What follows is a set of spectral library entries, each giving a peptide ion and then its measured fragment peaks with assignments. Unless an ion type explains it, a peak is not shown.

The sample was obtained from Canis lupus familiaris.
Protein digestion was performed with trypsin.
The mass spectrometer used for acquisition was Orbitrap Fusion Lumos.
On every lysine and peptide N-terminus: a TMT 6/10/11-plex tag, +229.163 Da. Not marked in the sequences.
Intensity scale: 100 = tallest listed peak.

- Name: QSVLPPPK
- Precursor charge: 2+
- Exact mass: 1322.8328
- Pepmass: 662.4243
211.144(4) internal-LP
230.170(35) cleaved tag
330.234(8) a1+
358.228(23) b1+
376.276(24) y1+
417.266(4) a2+
445.261(35) b2+
473.329(31) y2+
516.335(20) a3+
526.319(10) b3-H2O+
544.330(61) b3+
570.382(62) y3+
629.421(8) a4+
657.415(68) b4+
667.435(100) y4+
754.469(5) b5+
780.524(8) y5+
966.615(5) y7+
//
Match probability: 0.99

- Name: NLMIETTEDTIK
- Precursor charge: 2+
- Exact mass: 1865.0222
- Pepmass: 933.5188
230.170(100) cleaved tag
344.213(53) b1+
376.276(57) y1+
429.302(27) a2+
457.297(57) b2+
489.360(15) y2+
588.339(61) b3+
590.407(47) y3+
701.422(20) b4+
830.469(18) b5+
//
Match probability: 0.99

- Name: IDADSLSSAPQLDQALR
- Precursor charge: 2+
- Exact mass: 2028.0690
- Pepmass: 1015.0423
175.118(26) y1+
198.124(6) internal-PQ-CO
226.118(15) internal-PQ
230.170(81) cleaved tag
271.177(9) y2-NH3+
315.259(25) a1+
339.202(9) internal-PQL
343.254(26) b1+
454.230(18) internal-PQLD
458.282(56) b2+
469.290(10) y4-H2O+
470.272(12) y4-NH3+
487.299(100) y4+
529.318(12) b3+
644.346(63) b4+
653.328(12) internal-PQLDQA
731.380(27) b5+
816.470(12) a6+
826.449(12) b6-H2O+
844.460(28) b6+
931.495(32) b7+
940.521(44) y8+
1006.040(13) precursor-H2O++
1011.556(15) y9+
1018.529(15) b8+
1061.562(9) a9+
1071.554(19) b9-H2O+
1089.564(48) b9+
1098.592(16) y10+
1185.625(25) y11+
1298.709(14) y12+
1314.678(8) b11+
1385.740(72) y13+
1500.758(16) y14+
1542.782(11) b13+
1571.805(34) y15+
1686.833(37) y16+
//
Match probability: 0.99